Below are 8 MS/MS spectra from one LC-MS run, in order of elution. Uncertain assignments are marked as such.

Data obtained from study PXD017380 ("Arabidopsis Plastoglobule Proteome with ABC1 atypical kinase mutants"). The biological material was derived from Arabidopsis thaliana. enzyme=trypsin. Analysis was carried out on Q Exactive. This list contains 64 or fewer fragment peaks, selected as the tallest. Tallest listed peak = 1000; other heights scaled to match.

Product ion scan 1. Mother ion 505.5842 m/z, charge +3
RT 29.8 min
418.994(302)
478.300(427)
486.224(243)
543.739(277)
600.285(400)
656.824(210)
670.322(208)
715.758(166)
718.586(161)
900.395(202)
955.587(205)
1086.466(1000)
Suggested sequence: TTLIDASE[+14.0157]HDVDGK
Confidence in the match: very weak, 30%
Also possible: none of these - moderate, 70%
Observed mass: 1513.731 Da
Annotation:
486.224	y9++
543.739	y10++
600.285	y11++
656.824	y12++
670.322	y6
900.395	y8
1086.466	y10

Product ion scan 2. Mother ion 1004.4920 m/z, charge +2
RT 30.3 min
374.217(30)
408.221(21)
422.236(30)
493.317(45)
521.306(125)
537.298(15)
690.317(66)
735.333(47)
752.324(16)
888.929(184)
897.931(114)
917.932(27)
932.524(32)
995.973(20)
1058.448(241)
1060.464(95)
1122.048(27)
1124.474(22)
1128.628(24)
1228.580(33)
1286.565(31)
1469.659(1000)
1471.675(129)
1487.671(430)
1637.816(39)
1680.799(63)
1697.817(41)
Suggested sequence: VGGPPLPSGGLP[+15.9949]GTDNSDQAR
Confidence in the match: weak, 40%
Also possible: none of these - weak, 60%
Observed mass: 2006.969 Da
Annotation:
374.217	y3
408.221	b5
493.317	a6
521.306	b6
690.317	y6
735.333	y15-H2O++
888.929	y18-H2O++
897.931	y18++
917.932	y19-NH3++
932.524	b11
995.973	precursor-NH3++
1058.448	y10-H2O
1286.565	y13-NH3
1469.659	y15-H2O
1487.671	y15
1680.799	y17-NH3
1697.817	y17

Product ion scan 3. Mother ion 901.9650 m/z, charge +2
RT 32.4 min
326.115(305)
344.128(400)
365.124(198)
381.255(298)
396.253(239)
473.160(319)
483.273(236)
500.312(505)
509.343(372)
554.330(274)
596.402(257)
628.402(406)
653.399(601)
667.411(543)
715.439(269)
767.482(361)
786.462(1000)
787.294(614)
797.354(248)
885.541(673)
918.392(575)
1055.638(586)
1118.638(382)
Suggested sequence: ETMEEQGLVASKPVAIT
Confidence in the match: strong, 90%
Also possible: n/a
Mods: none; Observed mass: 1801.915 Da
Annotation:
344.128	b3-H2O
500.312	y5
628.402	y6
715.439	y7
786.462	y8
787.294	b7-H2O
885.541	y9
918.392	b8
1055.638	y11

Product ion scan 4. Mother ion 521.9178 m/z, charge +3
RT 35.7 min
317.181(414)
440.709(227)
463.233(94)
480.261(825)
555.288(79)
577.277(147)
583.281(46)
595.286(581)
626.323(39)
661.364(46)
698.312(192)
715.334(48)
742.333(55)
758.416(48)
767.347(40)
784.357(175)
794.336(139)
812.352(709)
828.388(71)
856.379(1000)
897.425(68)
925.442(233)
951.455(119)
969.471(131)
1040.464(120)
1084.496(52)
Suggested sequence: LFQTIDNLDYAAR and an aluminium ion in place of three protons (+23.958 Da), position not fixed by the fragments
Confidence in the match: weak, 40%
Also possible: none of these - weak, 60%
Observed mass: 1562.732 Da
Annotation:
463.233	y4-NH3
480.261	y4
577.277	y5-H2O
595.286	y5
742.333	b6
828.388	a7
856.379	b7
951.455	b8-H2O
969.471	b8
1084.496	b9

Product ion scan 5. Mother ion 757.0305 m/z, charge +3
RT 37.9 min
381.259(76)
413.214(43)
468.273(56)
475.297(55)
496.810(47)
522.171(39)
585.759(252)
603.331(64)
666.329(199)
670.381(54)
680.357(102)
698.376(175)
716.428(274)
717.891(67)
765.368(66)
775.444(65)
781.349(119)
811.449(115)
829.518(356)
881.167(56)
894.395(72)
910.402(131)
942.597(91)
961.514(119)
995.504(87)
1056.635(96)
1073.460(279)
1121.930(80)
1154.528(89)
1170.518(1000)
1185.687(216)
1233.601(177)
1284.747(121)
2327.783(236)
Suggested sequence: LTESPGLINSSPYEDGW[+15.9949]M[+15.9949]IK
Confidence in the match: weak, 40%
Also possible: none of these - weak, 60%
Observed mass: 2268.070 Da
Annotation:
585.759	y9++
666.329	y5
670.381	a7
680.357	b7-H2O
698.376	b7
781.349	y6
811.449	b8
910.402	y7
995.504	b10-NH3
1073.460	y8
1170.518	y9

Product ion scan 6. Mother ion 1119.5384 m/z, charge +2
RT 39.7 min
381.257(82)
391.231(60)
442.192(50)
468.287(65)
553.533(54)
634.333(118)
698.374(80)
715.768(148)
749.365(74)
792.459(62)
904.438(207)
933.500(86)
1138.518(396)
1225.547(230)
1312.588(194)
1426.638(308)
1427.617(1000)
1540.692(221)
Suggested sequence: LTESPGLIN[+0.9840]SSPYEDGWMIK
Confidence in the match: strong, 90%
Also possible: n/a
Mods: deamidation on N9; Observed mass: 2237.062 Da
Annotation:
391.231	y3
634.333	y5
698.374	b7
749.365	y6
904.438	y16++
1138.518	y9
1225.547	y10
1312.588	y11
1427.617	y12
1540.692	y13

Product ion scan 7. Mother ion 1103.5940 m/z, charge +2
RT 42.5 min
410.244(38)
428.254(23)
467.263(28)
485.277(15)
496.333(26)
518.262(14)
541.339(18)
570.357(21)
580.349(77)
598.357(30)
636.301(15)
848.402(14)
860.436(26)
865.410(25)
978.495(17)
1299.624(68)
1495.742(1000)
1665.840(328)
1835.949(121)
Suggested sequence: SVALGIGIPVFYETQIDNAAK
Confidence in the match: strong, 90%
Also possible: n/a
Mods: none; Observed mass: 2205.173 Da
Annotation:
410.244	b5-H2O
428.254	b5
518.262	y5
541.339	b6
580.349	b7-H2O
598.357	b7
636.301	PVFYE internal
860.436	y8
1299.624	y11
1495.742	y13
1665.840	y15
1835.949	y17

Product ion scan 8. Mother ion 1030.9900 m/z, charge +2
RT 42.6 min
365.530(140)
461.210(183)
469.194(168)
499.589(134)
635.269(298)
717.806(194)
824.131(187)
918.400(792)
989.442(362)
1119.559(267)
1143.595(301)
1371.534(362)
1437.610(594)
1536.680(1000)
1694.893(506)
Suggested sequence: ATGPVVVDFWAPWC[+71.0371]GPC[+57.0215]K
Confidence in the match: very weak, 35%
Also possible: none of these - moderate, 65%
Observed mass: 2059.965 Da
Annotation:
461.210	y4
635.269	y5
918.400	y7
989.442	y8
1143.595	b11
1437.610	y11
1536.680	y12